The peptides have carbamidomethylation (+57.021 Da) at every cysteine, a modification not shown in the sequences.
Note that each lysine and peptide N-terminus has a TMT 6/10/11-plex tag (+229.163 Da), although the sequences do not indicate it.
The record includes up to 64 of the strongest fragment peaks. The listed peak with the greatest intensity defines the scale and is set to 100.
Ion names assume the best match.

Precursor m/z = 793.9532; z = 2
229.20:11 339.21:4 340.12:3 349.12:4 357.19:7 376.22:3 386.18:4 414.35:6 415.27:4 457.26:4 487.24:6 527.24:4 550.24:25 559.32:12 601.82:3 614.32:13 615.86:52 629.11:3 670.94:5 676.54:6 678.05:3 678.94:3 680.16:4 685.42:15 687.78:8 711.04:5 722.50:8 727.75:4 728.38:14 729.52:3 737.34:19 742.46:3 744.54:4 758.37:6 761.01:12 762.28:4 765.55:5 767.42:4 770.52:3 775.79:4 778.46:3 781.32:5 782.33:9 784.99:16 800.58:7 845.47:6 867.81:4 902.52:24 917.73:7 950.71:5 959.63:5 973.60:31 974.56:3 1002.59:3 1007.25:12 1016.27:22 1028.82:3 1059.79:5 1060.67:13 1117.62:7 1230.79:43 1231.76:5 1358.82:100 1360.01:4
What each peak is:
229.20,y2
339.21,y3-H2O
357.19,y3
527.24,y5
614.32,y6
676.54,b4
685.42,y7
784.99,prec-H2O++
902.52,b6
973.60,b7
974.56,b7 iso1
1060.67,b8
1117.62,b9
1230.79,b10
1231.76,b10 iso1
1358.82,b11
1360.01,b11 iso1
Top candidate: MISDLIASGIQPL
Certainty: 0.99
Could also be: none close
PTMs: only the fixed ones; Formula: C68[13C]4H124N15[15N]O21S; Precursor error: -2.1 ppm; Intensity explained: 47%; Bonds covered: 7 of 12; Protein: Maleylacetoacetate isomerase (Gstz1, P57113); Species: Rattus norvegicus; Observed mass: 1585.892 Da; Termini: one end was not made by the enzyme; Residues the ladder does not order: M1-D4, P12-L13

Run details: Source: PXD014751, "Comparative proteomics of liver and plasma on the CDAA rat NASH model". The analysed material came from Rattus norvegicus. Sample details: strain: Han Wistar (RjHan:WI); time: 12 weeks on diet; diet: CDAA and CSAA animals mixed in one TMT plex. Digested with trypsin. Instrument used: Orbitrap Fusion Lumos. Fragmentation used: CID. Low-resolution MS/MS; allow 0.5 m/z on fragment masses.